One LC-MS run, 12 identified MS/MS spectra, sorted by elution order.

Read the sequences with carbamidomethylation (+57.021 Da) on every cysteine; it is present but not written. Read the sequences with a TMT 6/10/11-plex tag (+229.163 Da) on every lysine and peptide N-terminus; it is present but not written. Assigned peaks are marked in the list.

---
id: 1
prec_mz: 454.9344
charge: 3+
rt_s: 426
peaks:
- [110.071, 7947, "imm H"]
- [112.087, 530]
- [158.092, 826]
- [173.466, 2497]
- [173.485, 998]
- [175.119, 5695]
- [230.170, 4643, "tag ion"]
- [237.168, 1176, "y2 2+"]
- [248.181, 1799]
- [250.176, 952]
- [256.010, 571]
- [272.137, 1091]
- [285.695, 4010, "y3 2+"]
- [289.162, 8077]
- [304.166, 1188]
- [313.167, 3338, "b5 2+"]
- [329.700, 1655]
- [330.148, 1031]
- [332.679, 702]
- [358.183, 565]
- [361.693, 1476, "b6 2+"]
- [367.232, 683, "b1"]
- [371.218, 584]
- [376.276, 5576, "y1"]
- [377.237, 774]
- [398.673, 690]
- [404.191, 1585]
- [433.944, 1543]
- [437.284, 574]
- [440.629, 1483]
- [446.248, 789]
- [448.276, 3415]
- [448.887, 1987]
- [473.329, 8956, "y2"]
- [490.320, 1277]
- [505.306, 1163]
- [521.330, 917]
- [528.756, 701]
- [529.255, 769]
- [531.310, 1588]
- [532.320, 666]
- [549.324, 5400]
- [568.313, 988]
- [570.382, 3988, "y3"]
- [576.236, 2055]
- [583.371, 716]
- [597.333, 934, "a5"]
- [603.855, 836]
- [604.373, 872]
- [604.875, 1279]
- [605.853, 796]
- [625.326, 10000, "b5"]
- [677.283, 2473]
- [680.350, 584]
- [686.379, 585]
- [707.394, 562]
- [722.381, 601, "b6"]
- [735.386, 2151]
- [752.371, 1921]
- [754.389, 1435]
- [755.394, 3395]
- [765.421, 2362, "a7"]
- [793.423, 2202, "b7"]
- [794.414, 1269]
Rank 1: HSGGGPAPPK - secure
Molecular formula: C55[13C]8H101N15[15N]2O16
Error: -0.6 ppm
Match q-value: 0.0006
Observed mass: 1361.781 Da
Residues the ladder does not order: S2-G5

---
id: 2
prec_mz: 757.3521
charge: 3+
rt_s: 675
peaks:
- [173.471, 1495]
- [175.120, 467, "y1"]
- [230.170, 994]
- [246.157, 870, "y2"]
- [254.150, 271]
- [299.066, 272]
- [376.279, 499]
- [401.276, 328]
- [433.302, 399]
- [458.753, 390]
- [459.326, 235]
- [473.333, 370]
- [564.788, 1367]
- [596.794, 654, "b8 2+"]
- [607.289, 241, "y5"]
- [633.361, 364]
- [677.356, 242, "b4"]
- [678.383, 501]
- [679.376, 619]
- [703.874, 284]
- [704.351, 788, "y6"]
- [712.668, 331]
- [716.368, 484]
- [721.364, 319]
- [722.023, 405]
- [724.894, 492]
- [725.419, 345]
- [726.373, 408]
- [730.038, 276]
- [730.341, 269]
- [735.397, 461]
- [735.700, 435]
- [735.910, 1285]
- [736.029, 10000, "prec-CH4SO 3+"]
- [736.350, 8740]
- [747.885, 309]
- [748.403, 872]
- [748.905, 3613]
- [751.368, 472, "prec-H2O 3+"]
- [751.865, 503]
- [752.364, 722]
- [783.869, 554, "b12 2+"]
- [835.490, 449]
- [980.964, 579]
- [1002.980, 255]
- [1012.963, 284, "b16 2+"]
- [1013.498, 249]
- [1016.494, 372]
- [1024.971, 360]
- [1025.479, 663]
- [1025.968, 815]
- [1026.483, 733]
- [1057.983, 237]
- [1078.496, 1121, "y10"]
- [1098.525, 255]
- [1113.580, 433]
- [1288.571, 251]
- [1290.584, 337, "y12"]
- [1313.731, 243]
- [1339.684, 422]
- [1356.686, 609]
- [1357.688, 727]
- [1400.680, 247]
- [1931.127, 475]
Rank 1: CSSLM[Oxidation]RPDGSTEPMTEAR - probable
Molecular formula: C87[13C]4H153N26[15N]O34S3
Error: +0.2 ppm
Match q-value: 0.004
Observed mass: 2269.034 Da
Residues the ladder does not order: C1-L4, M5-R6, P7-D8, G9-E12, M14-E16

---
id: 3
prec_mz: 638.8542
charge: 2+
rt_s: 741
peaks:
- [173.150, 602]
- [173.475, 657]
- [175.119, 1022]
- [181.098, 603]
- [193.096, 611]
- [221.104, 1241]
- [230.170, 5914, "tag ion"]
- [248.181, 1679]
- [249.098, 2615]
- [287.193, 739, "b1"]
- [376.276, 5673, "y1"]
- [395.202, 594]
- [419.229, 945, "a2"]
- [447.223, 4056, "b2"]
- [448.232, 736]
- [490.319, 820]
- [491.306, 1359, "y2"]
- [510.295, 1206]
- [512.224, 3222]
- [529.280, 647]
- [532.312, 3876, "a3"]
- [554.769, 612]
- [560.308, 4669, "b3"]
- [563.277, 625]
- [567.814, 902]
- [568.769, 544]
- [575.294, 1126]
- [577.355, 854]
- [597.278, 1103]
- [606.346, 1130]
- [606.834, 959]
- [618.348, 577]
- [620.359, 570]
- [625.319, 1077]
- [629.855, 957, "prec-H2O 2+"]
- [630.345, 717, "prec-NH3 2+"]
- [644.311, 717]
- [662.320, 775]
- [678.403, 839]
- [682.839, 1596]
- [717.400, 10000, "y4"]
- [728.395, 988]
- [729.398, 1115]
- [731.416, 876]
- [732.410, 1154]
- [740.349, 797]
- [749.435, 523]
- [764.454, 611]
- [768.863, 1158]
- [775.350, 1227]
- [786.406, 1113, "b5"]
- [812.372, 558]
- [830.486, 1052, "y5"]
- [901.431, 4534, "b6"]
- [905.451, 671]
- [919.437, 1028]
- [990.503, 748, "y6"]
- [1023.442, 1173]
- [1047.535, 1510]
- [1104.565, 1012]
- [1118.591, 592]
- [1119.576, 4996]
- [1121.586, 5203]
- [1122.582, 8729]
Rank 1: GCIPEDK - probable
Molecular formula: C49[13C]8H95N11[15N]2O17S
Error: +3.1 ppm
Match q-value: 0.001
Observed mass: 1275.694 Da
Residues the ladder does not order: P4-E5

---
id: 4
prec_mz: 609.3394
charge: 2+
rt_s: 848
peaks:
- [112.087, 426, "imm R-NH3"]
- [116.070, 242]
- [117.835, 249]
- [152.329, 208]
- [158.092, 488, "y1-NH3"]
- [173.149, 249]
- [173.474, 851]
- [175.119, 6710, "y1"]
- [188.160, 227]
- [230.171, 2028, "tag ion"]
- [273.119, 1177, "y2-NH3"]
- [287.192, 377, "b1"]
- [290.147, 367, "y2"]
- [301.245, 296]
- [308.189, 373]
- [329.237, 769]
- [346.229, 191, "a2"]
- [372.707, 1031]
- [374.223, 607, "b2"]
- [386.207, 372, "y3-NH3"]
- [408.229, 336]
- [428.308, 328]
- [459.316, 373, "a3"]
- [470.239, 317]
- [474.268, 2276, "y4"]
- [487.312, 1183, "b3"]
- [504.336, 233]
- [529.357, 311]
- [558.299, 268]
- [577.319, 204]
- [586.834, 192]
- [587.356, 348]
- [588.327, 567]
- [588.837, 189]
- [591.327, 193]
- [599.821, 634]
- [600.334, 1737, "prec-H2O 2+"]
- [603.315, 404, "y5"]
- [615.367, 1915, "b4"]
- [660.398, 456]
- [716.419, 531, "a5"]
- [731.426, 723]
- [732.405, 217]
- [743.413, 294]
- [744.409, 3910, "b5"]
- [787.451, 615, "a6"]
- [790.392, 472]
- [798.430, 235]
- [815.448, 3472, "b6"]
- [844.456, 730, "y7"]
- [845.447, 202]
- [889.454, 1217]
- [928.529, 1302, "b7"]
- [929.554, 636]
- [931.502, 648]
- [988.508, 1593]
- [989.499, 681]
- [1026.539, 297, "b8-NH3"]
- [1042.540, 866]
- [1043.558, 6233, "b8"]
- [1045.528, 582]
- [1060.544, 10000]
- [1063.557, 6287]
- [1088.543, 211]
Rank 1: GSLQEAIDR - secure
Molecular formula: C48[13C]4H89N14[15N]O18
Error: +2.3 ppm
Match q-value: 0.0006
Observed mass: 1216.664 Da
Residues the ladder does not order: none
Likely interfering peptide: VVTMAPGTGR [z=2] - 428.308: b2; 529.357: b3; 558.299: y6; 660.398: b4; 790.392: y8; 889.454: y9

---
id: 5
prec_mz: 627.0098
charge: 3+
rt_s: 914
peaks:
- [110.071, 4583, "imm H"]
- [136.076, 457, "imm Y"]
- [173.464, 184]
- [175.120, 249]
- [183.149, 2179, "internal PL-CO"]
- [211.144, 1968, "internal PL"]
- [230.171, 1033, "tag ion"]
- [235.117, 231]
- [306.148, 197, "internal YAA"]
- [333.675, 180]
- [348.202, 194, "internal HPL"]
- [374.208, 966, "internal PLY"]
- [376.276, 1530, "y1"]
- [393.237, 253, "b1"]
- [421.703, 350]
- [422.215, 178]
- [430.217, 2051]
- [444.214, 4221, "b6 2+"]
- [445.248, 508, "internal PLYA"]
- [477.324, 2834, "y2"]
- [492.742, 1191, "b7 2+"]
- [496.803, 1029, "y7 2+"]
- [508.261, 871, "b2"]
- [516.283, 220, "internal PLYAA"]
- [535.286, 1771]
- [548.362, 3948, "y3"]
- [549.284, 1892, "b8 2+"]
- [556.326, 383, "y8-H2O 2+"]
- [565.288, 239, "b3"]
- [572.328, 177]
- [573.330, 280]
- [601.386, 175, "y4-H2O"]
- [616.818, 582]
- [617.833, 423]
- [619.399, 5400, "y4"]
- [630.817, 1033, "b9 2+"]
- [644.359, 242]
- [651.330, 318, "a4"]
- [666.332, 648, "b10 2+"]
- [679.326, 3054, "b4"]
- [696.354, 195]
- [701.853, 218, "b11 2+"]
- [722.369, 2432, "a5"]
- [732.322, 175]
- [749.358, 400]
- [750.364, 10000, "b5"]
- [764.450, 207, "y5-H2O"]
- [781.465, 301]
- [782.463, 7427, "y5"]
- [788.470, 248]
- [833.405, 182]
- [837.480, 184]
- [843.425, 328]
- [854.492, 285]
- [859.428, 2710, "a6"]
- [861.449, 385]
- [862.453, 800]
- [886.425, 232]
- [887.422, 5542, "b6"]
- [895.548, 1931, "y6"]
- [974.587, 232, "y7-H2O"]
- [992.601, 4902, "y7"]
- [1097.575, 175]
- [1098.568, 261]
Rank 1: YDGNAHPLYAATK - secure
Molecular formula: C80[13C]8H133N19[15N]2O24
Error: +1.8 ppm
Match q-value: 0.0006
Observed mass: 1878.008 Da
Residues the ladder does not order: none

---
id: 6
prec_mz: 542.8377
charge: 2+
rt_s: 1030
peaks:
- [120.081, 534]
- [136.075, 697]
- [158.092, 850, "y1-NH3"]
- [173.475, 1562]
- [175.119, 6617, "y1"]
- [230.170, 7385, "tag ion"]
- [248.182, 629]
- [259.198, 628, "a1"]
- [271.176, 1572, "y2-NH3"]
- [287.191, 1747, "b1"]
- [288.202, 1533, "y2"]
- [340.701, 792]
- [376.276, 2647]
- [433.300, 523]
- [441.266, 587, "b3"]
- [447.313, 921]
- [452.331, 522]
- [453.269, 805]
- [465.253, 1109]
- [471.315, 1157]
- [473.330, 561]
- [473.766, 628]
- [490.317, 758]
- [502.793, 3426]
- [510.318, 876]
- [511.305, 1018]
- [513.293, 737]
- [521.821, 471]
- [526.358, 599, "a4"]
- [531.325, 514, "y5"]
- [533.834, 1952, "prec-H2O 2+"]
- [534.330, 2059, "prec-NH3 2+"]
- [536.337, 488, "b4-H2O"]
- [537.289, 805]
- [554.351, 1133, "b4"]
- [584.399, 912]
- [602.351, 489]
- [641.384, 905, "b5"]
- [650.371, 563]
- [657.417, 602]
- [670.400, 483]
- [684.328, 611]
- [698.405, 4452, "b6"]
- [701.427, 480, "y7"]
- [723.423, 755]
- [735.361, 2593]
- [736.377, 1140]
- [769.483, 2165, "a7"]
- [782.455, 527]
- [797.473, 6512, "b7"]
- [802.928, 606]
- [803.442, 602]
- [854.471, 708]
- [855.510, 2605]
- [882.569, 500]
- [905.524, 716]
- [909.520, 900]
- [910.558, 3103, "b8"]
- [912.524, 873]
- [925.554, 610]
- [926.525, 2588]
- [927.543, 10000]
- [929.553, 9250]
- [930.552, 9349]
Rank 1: GPGISGVLR - secure
Molecular formula: C45[13C]4H86N13[15N]O13
Error: +0.5 ppm
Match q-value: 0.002
Observed mass: 1083.661 Da
Residues the ladder does not order: none

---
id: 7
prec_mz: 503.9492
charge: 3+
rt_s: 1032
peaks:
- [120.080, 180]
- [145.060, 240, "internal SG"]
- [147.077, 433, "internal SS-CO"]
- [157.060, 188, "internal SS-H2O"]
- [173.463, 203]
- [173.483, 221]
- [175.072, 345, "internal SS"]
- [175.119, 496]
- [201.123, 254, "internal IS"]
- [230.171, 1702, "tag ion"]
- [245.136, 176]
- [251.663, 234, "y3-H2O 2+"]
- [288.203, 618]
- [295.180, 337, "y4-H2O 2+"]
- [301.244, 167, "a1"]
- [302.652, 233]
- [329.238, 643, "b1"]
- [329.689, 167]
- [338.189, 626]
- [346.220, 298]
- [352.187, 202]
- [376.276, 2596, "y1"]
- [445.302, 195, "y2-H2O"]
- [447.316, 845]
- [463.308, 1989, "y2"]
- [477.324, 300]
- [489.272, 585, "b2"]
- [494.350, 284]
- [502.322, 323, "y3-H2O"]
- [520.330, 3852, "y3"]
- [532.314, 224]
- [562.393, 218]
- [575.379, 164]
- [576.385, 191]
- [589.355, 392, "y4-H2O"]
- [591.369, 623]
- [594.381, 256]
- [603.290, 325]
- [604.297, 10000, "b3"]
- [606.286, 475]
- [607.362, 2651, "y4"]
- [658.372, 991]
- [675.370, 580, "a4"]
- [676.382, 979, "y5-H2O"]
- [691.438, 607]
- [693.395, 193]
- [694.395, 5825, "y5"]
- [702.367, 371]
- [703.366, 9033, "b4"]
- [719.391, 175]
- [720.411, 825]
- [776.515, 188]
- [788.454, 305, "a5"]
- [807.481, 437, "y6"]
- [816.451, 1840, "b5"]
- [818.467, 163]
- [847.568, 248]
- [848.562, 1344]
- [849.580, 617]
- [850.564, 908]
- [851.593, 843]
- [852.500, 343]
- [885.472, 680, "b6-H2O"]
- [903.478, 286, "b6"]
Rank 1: VCDVISSGSK - secure
Molecular formula: C58[13C]8H114N14[15N]2O21S
Error: -1.1 ppm
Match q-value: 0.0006
Observed mass: 1508.826 Da
Residues the ladder does not order: none

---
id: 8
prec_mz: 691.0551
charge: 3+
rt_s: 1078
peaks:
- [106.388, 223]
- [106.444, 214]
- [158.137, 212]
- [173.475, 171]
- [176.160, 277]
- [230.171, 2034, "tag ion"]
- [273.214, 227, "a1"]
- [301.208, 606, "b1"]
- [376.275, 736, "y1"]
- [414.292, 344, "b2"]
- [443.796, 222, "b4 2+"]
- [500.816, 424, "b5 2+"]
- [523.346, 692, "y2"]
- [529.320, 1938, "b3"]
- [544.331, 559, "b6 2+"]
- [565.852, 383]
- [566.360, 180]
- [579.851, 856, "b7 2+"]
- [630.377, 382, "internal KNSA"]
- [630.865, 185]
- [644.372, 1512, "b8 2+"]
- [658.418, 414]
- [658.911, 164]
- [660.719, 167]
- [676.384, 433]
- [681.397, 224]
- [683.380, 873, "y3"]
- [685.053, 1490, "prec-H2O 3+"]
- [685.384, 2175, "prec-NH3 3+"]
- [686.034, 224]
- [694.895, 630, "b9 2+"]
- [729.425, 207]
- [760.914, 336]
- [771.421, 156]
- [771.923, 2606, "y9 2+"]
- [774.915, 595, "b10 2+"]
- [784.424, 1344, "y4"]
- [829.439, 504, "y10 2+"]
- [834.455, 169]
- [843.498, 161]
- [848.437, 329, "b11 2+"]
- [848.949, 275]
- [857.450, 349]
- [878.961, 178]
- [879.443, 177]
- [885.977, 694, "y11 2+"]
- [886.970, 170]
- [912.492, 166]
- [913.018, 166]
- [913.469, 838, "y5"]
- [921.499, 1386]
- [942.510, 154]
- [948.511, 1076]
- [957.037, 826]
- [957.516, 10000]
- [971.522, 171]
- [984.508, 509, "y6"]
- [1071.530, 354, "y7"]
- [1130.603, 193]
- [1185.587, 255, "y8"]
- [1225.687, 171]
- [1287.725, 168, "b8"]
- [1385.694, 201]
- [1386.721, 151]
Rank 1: ALDKNSAETCFK - secure
Molecular formula: C82[13C]12H154N19[15N]3O27S
Error: +2.2 ppm
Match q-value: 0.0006
Observed mass: 2070.143 Da
Residues the ladder does not order: none

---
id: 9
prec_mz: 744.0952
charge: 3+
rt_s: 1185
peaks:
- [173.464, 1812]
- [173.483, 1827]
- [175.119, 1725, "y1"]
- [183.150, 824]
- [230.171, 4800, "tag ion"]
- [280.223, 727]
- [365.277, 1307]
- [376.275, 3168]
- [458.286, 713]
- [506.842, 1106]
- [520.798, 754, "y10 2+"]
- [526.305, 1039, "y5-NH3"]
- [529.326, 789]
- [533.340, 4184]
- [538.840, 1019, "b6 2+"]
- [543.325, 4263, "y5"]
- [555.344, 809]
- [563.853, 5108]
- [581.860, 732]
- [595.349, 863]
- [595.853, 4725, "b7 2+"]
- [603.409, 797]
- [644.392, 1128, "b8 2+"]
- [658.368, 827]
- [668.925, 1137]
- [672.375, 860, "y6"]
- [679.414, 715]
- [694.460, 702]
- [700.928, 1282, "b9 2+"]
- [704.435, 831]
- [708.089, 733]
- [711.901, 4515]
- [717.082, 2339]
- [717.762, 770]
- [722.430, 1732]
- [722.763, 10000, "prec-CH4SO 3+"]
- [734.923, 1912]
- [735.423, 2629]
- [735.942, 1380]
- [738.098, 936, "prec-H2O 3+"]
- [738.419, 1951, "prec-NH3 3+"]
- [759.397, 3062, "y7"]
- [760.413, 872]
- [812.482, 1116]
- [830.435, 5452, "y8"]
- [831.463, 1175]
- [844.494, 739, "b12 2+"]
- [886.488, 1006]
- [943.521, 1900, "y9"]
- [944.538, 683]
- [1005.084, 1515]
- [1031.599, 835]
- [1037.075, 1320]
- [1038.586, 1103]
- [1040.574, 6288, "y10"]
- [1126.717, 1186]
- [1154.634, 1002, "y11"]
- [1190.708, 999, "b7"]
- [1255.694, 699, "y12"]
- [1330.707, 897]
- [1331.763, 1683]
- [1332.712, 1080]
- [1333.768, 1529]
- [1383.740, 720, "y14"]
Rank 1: KM[Oxidation]IGATNPLASEPGTIR - secure
Molecular formula: C91[13C]8H170N24[15N]2O29S
Error: +3.6 ppm
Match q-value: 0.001
Observed mass: 2229.264 Da
Residues the ladder does not order: K1-I3, G4-A5, P13-I16

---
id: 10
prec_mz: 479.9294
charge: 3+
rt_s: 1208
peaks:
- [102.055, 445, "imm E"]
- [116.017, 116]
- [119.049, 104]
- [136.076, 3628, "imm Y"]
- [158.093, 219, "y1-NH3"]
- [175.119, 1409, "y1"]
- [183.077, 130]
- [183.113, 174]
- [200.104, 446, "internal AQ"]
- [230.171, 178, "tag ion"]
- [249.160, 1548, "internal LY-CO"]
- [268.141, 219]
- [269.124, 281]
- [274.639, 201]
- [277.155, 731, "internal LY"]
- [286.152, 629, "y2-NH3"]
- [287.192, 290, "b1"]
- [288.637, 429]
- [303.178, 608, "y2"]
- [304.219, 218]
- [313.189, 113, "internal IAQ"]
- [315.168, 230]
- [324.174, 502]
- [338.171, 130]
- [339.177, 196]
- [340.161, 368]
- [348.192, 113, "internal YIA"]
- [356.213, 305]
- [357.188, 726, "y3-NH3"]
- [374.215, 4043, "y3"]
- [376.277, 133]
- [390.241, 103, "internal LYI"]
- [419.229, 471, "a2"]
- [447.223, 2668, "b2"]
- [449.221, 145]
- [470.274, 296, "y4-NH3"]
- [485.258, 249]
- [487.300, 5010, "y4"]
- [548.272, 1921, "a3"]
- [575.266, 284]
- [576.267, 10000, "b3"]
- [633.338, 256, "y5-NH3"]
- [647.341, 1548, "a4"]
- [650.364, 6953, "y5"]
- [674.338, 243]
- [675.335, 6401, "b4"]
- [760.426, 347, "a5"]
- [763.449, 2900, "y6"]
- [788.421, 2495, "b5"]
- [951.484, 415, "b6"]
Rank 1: GCEVLYIAQR - secure
Molecular formula: C60[13C]4H105N16[15N]O18S
Error: +1.0 ppm
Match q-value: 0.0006
Observed mass: 1436.766 Da
Residues the ladder does not order: none

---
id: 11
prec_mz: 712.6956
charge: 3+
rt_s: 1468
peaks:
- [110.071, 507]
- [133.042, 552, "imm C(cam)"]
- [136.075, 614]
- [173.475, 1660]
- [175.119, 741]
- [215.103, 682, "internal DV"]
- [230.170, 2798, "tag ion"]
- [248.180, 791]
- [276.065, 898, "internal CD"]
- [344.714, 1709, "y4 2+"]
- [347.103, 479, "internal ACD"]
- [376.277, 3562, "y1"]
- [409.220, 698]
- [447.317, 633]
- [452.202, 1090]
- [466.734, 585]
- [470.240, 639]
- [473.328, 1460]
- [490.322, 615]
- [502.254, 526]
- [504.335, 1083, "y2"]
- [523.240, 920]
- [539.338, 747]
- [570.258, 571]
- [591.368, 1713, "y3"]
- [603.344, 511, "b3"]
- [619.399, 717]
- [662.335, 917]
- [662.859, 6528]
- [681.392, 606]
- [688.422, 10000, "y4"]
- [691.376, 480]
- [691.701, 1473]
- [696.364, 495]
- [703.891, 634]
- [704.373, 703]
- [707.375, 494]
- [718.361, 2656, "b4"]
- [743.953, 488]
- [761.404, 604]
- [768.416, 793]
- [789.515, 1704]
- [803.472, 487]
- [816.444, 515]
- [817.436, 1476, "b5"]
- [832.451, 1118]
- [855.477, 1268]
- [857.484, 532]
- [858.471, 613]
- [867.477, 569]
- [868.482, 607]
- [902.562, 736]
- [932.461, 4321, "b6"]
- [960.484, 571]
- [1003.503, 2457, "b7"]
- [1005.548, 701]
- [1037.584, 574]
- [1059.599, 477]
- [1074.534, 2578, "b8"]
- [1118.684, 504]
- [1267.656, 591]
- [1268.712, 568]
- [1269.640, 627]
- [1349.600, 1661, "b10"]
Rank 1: MELDVDAACDVPSQK - secure
Molecular formula: C84[13C]8H152N20[15N]2O31S2
Error: +0.2 ppm
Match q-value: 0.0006
Observed mass: 2135.065 Da
Residues the ladder does not order: M1-L3, C9-D10

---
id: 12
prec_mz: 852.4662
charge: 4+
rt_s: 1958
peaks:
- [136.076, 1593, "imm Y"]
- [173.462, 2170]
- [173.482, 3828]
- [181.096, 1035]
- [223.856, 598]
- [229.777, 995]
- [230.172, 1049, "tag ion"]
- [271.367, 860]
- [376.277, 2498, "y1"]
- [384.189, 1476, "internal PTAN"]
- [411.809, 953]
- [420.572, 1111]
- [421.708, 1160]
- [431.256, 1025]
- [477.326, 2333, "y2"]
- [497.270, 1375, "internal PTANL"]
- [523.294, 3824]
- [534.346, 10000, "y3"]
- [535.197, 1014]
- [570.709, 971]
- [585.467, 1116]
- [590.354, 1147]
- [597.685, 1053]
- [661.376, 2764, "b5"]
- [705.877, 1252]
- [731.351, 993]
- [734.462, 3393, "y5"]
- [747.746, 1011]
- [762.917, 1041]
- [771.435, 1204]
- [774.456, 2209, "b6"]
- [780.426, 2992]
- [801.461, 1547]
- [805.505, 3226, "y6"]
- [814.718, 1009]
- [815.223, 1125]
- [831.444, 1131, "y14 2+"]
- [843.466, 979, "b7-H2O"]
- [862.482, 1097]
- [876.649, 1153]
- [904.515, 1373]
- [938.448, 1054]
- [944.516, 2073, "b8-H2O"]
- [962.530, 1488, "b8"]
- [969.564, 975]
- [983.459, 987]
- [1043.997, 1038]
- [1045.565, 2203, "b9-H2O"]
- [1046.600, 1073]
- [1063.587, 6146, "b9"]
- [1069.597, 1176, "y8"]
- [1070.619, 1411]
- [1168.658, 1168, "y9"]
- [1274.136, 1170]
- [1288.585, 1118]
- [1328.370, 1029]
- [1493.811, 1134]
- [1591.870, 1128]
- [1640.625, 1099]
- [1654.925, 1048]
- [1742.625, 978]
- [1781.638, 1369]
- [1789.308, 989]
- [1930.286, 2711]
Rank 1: TTTGALSTTPTANLVSAGTYTVTYASIGTK - probable
Molecular formula: C144[13C]8H250N34[15N]2O51
Error: +2.1 ppm
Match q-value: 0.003
Observed mass: 3405.836 Da
Residues the ladder does not order: T1-A5, S7-T8, P10-S16, A17-T21, T23-Y24, S26-I27

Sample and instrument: Species sampled: Chlamydomonas reinhardtii. The sample: material: extracellular vesicles from culture medium. The protease here was trypsin. Spectra were acquired by HCD fragmentation; the instrument was Orbitrap Fusion.